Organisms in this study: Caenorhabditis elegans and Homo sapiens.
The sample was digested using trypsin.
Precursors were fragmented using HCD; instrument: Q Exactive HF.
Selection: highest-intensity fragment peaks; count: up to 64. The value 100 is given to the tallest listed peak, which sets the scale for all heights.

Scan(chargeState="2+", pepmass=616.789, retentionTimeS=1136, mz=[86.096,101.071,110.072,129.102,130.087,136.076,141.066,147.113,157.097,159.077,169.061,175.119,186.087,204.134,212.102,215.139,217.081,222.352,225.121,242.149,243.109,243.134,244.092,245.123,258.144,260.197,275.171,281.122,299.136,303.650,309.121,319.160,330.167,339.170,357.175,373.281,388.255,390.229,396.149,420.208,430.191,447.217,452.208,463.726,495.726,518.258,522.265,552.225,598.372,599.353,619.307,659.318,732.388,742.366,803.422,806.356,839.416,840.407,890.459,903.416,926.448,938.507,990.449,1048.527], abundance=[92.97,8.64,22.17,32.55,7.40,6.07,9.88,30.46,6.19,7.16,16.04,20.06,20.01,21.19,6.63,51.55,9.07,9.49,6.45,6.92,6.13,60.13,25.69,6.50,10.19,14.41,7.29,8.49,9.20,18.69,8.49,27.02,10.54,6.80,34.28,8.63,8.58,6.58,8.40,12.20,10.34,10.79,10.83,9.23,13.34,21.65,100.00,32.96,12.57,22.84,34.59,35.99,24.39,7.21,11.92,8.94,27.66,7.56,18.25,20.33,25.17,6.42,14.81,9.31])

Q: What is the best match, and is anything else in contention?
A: {"IESPM[+15.9949]HPYSR": "99%"}

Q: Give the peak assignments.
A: y1 = 175.119, y4 = 522.265, y5 = 659.318, y6 = 806.356, y7 = 903.416, y7 2+ = 452.208, y8 = 990.449, y8 2+ = 495.726, b2 = 243.134, b3 = 330.167, y2-NH3 = 245.123, y6-CH4SO = 742.366, y7-CH4SO = 839.416, y7-CH4SO 2+ = 420.208, y8-CH4SO = 926.448, y8-CH4SO 2+ = 463.726, b2-H2O = 225.121, a2 = 215.139, int. ES = 217.081, imm. L/I = 86.096, imm. H = 110.072, imm. Y = 136.076

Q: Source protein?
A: ATP-dependent zinc metalloprotease YME1L1 (YME1L1, Q96TA2, Homo sapiens), residues 448 to 457.

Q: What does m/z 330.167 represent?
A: m/z 330.167: b3, the first 3 residues (IES), charge 1+.

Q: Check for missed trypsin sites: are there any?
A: It has none.